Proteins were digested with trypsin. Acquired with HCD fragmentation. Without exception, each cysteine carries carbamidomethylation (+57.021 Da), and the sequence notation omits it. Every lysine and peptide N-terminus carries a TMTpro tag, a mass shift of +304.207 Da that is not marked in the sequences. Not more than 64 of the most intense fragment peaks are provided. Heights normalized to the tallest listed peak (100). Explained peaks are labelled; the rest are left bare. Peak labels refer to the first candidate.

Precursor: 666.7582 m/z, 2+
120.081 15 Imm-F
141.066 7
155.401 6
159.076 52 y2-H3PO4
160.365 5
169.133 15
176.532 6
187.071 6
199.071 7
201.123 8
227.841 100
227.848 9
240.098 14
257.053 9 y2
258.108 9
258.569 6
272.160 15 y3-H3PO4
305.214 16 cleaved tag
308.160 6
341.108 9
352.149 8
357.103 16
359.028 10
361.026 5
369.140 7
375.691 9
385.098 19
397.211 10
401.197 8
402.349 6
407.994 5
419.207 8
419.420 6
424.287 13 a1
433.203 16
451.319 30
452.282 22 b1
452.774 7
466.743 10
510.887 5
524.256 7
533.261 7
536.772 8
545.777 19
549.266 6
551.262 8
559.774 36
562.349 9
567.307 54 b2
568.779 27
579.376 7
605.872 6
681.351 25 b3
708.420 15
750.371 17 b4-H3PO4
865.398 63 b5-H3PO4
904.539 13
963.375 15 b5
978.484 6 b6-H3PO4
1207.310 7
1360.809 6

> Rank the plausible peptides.
#1 FDNS(ph)DLS(ph)A, 99%

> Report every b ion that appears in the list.
b1, b2, b3 and b5.